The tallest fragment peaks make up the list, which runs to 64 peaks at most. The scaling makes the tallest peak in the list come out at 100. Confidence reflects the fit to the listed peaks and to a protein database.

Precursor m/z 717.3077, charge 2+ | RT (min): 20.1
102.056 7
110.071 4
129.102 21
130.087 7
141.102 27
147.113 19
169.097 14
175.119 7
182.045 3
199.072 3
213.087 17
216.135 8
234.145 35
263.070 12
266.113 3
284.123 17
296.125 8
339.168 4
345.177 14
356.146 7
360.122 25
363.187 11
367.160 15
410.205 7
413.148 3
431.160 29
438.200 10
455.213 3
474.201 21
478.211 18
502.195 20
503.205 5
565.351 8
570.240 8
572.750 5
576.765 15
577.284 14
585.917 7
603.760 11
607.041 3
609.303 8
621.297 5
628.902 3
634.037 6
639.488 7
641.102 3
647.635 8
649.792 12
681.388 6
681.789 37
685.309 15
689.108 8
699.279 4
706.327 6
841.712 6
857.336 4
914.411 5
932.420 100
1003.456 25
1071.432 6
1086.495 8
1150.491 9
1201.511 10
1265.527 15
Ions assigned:
147.113: y1
234.145: y2
363.187: y3
478.211: y4
577.284: y5
706.327: y6
932.420: y8
1003.456: y9
1150.491: y10
1265.527: y11
681.789: y12++
169.097: b2
284.123: b3
431.160: b4
502.195: b5
857.336: b8
1071.432: b10
129.102: y1-H2O
130.087: y1-NH3
216.135: y2-H2O
345.177: y3-H2O
914.411: y8-H2O
1086.495: y10-CH4SO
649.792: y12-CH4SO++
266.113: b3-H2O
367.160: b4-CH4SO
413.148: b4-H2O
438.200: b5-CH4SO
141.102: a2
474.201: a5
685.309: parent-CH4SO++
213.087: PD internal
263.070: DM(ox) internal
356.146: PEE internal
360.122: PDM(ox) internal
455.213: PEEV internal
570.240: PEEVD internal
699.279: PEEVDE internal
102.056: immonium E
Candidate: APDM(ox)APEEVDESK (0.99)
Modified residues: oxidation on M4; Chemical formula: C58H92N14O26S; Monoisotopic mass: 1432.6028 Da; Mass error: -1.4 ppm; Backbone bonds with an ion: 11 of 12; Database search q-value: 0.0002; Source protein: Neurabin-2 (Ppp1r9b, Q6R891); Protein positions: 371-383; Observed mass: 1432.601 Da

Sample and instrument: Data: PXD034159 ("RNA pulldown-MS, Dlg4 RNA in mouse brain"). Sampled organism(s): Mus musculus. Sample conditions: material: brain lysate; extract: RNA pulldown eluate (biotin elution). Digestion of the proteins employed trypsin. Instrument | Q Exactive HF.